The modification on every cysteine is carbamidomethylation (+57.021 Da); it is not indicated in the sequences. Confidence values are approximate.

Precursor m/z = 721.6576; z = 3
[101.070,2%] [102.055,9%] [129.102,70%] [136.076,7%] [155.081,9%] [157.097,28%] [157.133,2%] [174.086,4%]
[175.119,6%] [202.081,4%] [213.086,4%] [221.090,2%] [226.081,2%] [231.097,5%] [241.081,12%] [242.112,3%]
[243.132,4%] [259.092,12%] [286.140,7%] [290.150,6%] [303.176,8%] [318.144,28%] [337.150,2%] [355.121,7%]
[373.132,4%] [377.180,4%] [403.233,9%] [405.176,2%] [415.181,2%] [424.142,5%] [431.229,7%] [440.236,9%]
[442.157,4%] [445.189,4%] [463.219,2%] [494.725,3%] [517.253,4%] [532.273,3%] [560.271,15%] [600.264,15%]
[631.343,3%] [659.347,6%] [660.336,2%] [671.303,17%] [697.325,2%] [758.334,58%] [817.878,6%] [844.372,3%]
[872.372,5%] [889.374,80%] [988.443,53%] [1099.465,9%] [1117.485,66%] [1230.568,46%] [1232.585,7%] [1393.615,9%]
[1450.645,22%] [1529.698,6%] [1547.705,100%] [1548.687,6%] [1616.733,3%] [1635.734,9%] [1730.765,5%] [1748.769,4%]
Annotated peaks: y1 +R at 175.119 | y2 +Q at 303.176 | y3 +H at 440.236 | y4 +C at 600.264 | y5 +A at 671.303 | y6 +S at 758.334 | y7 +M at 889.374 | y7++ at 445.189 | y8 +V at 988.443 | y8++ at 494.725 | y9 +E at 1117.485 | y10 +L at 1230.568 | y11++ +Y at 697.325 | y12 +G at 1450.645 | y13 +P at 1547.705 | y14++ +S at 817.878 | y15 +N at 1748.769 | b2 +GV at 157.097 | b3 +E at 286.140 | b4 +E at 415.181 | y9-H2O at 1099.465 | y13-H2O at 1529.698 | y14-H2O at 1616.733 | y15-H2O at 1730.765 | a2 at 129.102 | PG internal at 155.081 | NS-CO internal at 174.086 | NS internal at 202.081 | GY internal at 221.090 | EE-CO internal at 231.097 | EE-H2O internal at 241.081 | SPG internal at 242.112 | LE internal at 243.132 | EE internal at 259.092 | PGY internal at 318.144 | EEN-H2O internal at 355.121 | EEN internal at 373.132 | SPGY internal at 405.176 | PGYL internal at 431.229 | GYLE internal at 463.219 | PGYLE internal at 560.271 | imm. Q at 101.070 | imm. E at 102.055 | imm. Y at 136.076
Leading candidate: GVEENSPGYLEVMSACHQR
Conf.: 0.99
Could also be: nothing close
Intensity explained: 89%; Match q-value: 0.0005; Neutral mass: 2161.951 Da

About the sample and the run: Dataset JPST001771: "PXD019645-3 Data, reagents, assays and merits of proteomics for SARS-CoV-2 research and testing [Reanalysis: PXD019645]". The sample: material: cells. Protease for the digest: trypsin. Acquired on Orbitrap Fusion Lumos.